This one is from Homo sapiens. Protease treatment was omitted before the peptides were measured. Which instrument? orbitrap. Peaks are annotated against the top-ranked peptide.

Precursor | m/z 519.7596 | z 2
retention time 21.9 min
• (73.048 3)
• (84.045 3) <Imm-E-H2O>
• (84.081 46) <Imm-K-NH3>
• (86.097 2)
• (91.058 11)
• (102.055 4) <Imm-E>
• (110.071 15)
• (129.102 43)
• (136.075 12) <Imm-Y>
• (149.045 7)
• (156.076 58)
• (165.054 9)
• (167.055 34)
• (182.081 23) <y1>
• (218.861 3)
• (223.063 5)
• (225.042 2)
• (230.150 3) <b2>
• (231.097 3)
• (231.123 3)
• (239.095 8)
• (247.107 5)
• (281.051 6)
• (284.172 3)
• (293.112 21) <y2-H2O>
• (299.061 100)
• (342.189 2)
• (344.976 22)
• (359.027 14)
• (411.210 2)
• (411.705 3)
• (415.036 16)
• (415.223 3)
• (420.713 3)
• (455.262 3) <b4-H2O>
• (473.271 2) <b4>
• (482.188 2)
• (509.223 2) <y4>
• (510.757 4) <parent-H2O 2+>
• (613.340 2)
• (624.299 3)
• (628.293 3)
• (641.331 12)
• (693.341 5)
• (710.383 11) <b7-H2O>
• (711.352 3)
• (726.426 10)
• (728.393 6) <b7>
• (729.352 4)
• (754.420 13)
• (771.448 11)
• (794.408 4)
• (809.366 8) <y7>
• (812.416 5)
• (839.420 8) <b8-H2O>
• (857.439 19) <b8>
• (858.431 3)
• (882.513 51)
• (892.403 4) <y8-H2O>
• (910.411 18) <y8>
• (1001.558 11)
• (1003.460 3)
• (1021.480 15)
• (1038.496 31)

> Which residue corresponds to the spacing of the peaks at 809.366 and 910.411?
They sit 101.045 apart, and that matches threonine (T) (residue mass 101.048).

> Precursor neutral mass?
1037.505 Da; that is (m/z − 1.00728) times 2.

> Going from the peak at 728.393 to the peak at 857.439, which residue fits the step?
The step is 129.046; glutamate (E) has residue mass 129.043 and matches it.

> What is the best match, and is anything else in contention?
KTKDGPTEY
Posterior probability: 0.99
Close rivals: none found

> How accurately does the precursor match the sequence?
A theoretical m/z of 519.7587 puts the error at +1.6 ppm.